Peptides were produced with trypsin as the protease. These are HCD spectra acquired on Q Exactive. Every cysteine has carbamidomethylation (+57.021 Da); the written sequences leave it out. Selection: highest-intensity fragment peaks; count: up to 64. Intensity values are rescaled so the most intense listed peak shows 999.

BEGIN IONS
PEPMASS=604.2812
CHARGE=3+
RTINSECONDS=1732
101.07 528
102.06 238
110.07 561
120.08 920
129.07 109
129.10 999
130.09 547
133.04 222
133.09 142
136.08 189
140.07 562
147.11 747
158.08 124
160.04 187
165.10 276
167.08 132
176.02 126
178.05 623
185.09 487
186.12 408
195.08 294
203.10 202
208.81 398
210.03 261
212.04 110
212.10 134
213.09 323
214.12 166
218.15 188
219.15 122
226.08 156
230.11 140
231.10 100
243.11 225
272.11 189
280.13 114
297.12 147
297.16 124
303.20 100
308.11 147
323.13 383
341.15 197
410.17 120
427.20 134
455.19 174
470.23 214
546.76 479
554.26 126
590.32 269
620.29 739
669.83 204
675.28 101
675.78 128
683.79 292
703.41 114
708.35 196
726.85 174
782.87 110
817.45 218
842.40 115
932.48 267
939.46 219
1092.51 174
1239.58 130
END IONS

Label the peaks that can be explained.
y1	147.11
y5	590.32
y6	703.41
y7	817.45
y8	932.48
y9	1092.51
y9++	546.76
y10	1239.58
y10++	620.29
y11++	669.83
y12++	726.85
b2	231.10
y1-H2O	129.10
y1-NH3	130.09
b2-H2O	213.09
b3-H2O	341.15
b4-H2O	455.19
b5-H2O	554.26
a1	102.06
a2	203.10
Q immonium	101.07
F immonium	120.08
C(cam) immonium	133.04

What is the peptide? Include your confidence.
ETQNVFCDNLSRAEK
Conf.: very high, 99%